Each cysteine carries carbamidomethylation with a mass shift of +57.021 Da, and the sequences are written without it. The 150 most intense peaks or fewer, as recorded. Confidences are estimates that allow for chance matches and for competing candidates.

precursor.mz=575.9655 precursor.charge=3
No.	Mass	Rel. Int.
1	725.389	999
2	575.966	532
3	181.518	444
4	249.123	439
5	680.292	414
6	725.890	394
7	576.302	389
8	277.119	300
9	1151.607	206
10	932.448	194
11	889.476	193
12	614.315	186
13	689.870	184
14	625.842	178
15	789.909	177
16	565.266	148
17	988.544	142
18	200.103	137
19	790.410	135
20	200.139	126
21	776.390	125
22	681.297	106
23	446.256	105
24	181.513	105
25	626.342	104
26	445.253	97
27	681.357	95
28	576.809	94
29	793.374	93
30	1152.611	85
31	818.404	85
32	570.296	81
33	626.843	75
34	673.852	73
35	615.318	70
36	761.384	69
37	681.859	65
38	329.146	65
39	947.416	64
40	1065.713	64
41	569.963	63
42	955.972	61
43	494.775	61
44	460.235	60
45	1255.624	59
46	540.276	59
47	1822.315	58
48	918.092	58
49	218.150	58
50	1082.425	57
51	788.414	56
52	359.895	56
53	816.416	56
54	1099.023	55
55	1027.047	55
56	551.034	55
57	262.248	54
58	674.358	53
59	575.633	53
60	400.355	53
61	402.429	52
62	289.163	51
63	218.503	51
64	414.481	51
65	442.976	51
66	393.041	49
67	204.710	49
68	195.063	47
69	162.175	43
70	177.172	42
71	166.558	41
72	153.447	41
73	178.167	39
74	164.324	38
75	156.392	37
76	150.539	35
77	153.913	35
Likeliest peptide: FEAQVYVLTKEEGGR
P(correct): 0.99
Competing matches: none found
Modifications: none
Elemental formula: C77H120N20O25
Theoretical neutral mass: 1724.8733 Da
Precursor mass error: +0.8 ppm
Intensity explained: 55%
Backbone bonds with an ion: 9 of 14
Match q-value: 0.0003
Organism: Chlamydomonas reinhardtii
Precursor neutral mass: 1724.875 Da
Assigned peaks: 200.103 AQ internal; 249.123 a2; 277.119 b2; 289.163 y3; 329.146 EAQ internal; 494.775 y9^2; 569.963 parent-18^3; 570.296 parent-18^3 iso1; 575.966 parent^3; 576.302 parent^3 iso1; 625.842 y11^2; 626.342 y11^2 iso1; 626.843 y11^2 iso2; 681.357 y12-17^2; 681.859 y12-17^2 iso1; 689.870 y12^2; 725.389 y13^2; 725.890 y13^2 iso1; 776.390 y7; 789.909 y14^2; 790.410 y14^2 iso1; 889.476 y8; 988.544 y9; 1151.607 y10; 1152.611 y10 iso1
Apparently also in the isolation window: KLENEFGNLDSMEAK, 3+, precursor 575.61. Ions: 218.150 y2; 565.266 y5; 614.315 b5; 680.292 y6; 761.384 b6; 793.374 y7; 818.404 b7; 932.448 b8

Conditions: This sample is of Chlamydomonas reinhardtii origin. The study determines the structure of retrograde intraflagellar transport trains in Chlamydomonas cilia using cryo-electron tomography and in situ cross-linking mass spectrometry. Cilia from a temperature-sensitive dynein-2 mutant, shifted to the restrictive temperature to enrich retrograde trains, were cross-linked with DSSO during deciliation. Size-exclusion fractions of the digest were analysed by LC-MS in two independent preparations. Proteins were proteolysed with trypsin. The instrument was Orbitrap Eclipse.